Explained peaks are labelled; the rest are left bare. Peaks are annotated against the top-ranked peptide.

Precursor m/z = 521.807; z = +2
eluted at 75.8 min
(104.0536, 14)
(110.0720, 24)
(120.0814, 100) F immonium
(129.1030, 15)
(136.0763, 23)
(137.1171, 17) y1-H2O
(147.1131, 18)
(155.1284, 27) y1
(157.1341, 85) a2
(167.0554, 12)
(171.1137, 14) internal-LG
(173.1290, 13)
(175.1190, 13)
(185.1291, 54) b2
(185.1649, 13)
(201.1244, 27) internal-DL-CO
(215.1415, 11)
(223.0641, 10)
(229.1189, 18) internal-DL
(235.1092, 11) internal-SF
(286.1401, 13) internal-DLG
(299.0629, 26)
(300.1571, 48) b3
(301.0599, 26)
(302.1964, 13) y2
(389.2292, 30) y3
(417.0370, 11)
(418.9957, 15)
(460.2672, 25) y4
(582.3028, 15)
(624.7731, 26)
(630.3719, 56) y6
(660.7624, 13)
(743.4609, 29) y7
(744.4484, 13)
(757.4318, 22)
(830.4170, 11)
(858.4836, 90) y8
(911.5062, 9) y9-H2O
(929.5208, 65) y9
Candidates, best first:
#1 IADLGLASFK[+8.0142]: 99%
Molecular formula: C42[13C]6H79N9[15N]2O14
Explained intensity: 68%
Cleavages seen: 8 of 9
Source protein: Receptor-interacting serine/threonine-protein kinase 1 (RIPK1, Q13546)
Order not shown by the fragments: G5-L6

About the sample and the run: Species sampled: Homo sapiens. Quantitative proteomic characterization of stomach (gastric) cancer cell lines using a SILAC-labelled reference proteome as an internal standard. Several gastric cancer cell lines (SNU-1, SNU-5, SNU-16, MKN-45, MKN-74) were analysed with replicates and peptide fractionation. Recorded for this sample: strain: SNU-16; material: cells; health: stomach cancer; fraction: fraction 6. Peptides were produced with trypsin as the protease. Recorded with HCD fragmentation (instrument: Q Exactive).